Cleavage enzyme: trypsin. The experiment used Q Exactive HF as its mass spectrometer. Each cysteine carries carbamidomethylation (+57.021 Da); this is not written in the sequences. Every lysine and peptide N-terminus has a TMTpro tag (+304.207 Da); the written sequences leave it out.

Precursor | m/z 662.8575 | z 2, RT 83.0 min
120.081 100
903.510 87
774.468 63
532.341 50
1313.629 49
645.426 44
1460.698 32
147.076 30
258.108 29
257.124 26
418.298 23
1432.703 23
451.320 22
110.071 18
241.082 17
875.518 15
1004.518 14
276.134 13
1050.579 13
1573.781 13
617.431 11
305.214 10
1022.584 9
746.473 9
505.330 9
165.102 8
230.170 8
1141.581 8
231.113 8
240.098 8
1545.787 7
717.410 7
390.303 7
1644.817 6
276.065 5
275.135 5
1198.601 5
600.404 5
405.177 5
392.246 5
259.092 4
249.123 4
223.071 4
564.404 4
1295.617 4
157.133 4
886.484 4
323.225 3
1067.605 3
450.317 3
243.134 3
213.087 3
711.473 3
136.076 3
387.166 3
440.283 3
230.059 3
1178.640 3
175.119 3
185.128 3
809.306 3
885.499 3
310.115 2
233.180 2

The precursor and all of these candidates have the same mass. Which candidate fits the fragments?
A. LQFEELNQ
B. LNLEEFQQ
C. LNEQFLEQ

LNLEEFQQ, choice B.

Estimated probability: 99%
Marked peaks: 120.081 [F immonium], 147.076 [y1+], 241.082 [int(EE-H2O)], 243.134 [int(LE)], 257.124 [y2-H2O+], 258.108 [y2-NH3+], 259.092 [int(EE)], 275.135 [y2+], 276.134 [int(FQ)], 305.214 [whole tag], 390.303 [a1+], 405.177 [y3-NH3+], 418.298 [b1+], 532.341 [b2+], 617.431 [a3+], 645.426 [b3+], 746.473 [a4+], 774.468 [b4+], 875.518 [a5+], 885.499 [b5-H2O+], 886.484 [b5-NH3+], 903.510 [b5+], 1022.584 [a6+], 1050.579 [b6+], 1178.640 [b7+]